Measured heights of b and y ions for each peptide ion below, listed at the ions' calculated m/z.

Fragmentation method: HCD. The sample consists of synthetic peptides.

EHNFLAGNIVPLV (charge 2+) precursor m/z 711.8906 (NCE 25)
118.09; 1 [y1+]
231.17; 3 [y2+]
267.11; 1 [b2+]
328.22; 100 [y3+]
381.15; 1 [b3+]
427.29; 4 [y4+]
442.21; 2 [b8++]
498.75; 6 [b9++]
528.22; 1 [b4+]
548.28; 4 [b10++]
596.81; 4 [b11++]
641.30; 3 [b5+]
653.35; 1 [b12++]
712.34; 4 [b6+]
769.36; 1 [b7+]
782.48; 1 [y8+]
883.41; 6 [b8+]
996.49; 14 [b9+]
1095.56; 62 [b10+]
1192.61; 1 [b11+]
1305.69; 1 [b12+]

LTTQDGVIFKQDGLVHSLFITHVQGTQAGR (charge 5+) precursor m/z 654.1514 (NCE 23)
175.12; 13 [y1+]
215.14; 100 [b2+]
551.29; 32 [y15+++]
584.98; 11 [b16+++]
589.31; 33 [y6+]
616.34; 14 [b11++]
641.02; 31 [y18+++]
657.85; 25 [y12++]
714.39; 16 [y13++]
717.36; 44 [y7+]
722.05; 13 [y20+++]
757.91; 45 [y14++]
758.90; 17 [b14++]
813.77; 35 [y22+++]
816.43; 29 [y8+]
826.44; 44 [y15++]
851.46; 44 [y23+++]
893.48; 13 [b24+++]
903.49; 19 [y25+++]
920.48; 14 [b17++]
941.83; 22 [y26+++]
953.49; 23 [y9+]

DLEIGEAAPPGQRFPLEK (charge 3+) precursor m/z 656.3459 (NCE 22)
147.11; 1 [y1+]
229.12; 28 [b2+]
358.16; 50 [b3+]
471.24; 12 [b4+]
486.29; 1 [y4+]
528.27; 4 [b5+]
536.30; 2 [y9++]
584.83; 36 [y10++]
620.35; 20 [y11++]
655.86; 23 [y12++]
720.39; 17 [y13++]
728.35; 3 [b7+]
741.37; 2 [b14++]
748.90; 100 [y14++]
789.90; 1 [b15++]
799.38; 3 [b8+]
805.44; 40 [y15++]
869.96; 17 [y16++]
1071.59; 1 [y9+]
1168.65; 2 [y10+]

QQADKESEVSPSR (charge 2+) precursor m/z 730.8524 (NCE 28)
175.12; 20 [y1+]
257.12; 33 [b2+]
328.16; 16 [b3+]
359.20; 43 [y3+]
443.19; 10 [b4+]
446.24; 67 [y4+]
509.76; 29 [y9++]
545.30; 45 [y5+]
567.28; 16 [y10++]
571.28; 4 [b5+]
602.79; 27 [y11++]
666.82; 19 [y12++]
674.35; 18 [y6+]
700.33; 15 [b6+]
761.38; 97 [y7+]
890.42; 100 [y8+]
916.40; 5 [b8+]
1018.52; 68 [y9+]
1102.50; 36 [b10+]
1133.54; 50 [y10+]
1204.58; 92 [y11+]

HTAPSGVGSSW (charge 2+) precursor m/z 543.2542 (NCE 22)
205.10; 91 [y1+]
239.11; 6 [b2+]
292.13; 85 [y2+]
310.15; 9 [b3+]
325.67; 8 [b7++]
354.18; 16 [b8++]
379.16; 9 [y3+]
397.69; 9 [b9++]
436.18; 27 [y4+]
441.21; 3 [b10++]
494.24; 5 [b5+]
535.25; 7 [y5+]
551.26; 11 [b6+]
592.27; 4 [y6+]
650.33; 71 [b7+]
679.30; 1 [y7+]
707.35; 34 [b8+]
776.36; 32 [y8+]
794.38; 78 [b9+]
847.39; 1 [y9+]
881.41; 100 [b10+]

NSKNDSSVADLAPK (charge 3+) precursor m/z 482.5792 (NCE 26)
147.11; 4 [y1+]
202.08; 4 [b2+]
244.17; 36 [y2+]
280.13; 2 [b5++]
307.68; 2 [y6++]
315.20; 10 [y3+]
323.64; 2 [b6++]
357.21; 6 [y7++]
367.16; 1 [b7++]
428.29; 17 [y4+]
509.73; 2 [b10++]
543.31; 31 [y5+]
559.25; 6 [b5+]
614.35; 100 [y6+]
622.83; 2 [y12++]
646.28; 8 [b6+]
666.34; 5 [y13++]
713.42; 27 [y7+]
733.31; 29 [b7+]
800.45; 14 [y8+]
832.38; 4 [b8+]

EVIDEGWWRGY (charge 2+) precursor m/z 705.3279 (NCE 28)
182.08; 9 [y1+]
229.12; 79 [b2+]
239.10; 9 [y2+]
342.20; 7 [b3+]
395.20; 24 [y3+]
457.23; 7 [b4+]
477.22; 2 [y7++]
534.73; 1 [y8++]
581.28; 53 [y4+]
586.27; 7 [b5+]
586.28; 7 [b9++]
591.27; 11 [y9++]
614.79; 1 [b10++]
643.29; 3 [b6+]
767.36; 26 [y5+]
824.38; 84 [y6+]
829.37; 3 [b7+]
953.43; 47 [y7+]
1068.45; 100 [y8+]
1171.55; 4 [b9+]
1181.54; 63 [y9+]
1228.57; 2 [b10+]
1280.61; 1 [y10+]

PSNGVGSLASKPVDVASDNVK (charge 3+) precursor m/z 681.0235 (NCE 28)
147.11; 15 [y1+]
185.09; 32 [b2+]
246.18; 4 [y2+]
299.14; 19 [b3+]
356.16; 24 [b4+]
360.22; 13 [y3+]
455.22; 41 [b5+]
475.25; 56 [y4+]
499.77; 3 [b11++]
512.25; 2 [b6+]
522.27; 68 [y10++]
548.29; 4 [b12++]
562.28; 13 [y5+]
586.32; 12 [y11++]
597.83; 4 [b13++]
599.28; 7 [b7+]
629.84; 9 [y12++]
633.32; 23 [y6+]
655.34; 15 [b14++]
665.35; 18 [y13++]
712.36; 12 [b8+]
721.90; 10 [y14++]
732.39; 23 [y7+]
740.39; 3 [b16++]
765.41; 20 [y15++]
783.40; 10 [b9+]
793.92; 100 [y16++]
841.42; 9 [b18++]
843.46; 16 [y17++]
847.42; 30 [y8+]
870.43; 13 [b10+]
871.97; 36 [y18++]
898.44; 8 [b19++]
928.99; 56 [y19++]
946.48; 9 [y9+]
947.98; 4 [b20++]
972.51; 65 [y20++]
998.53; 15 [b11+]
1043.54; 96 [y10+]
1171.63; 3 [y11+]
1258.66; 5 [y12+]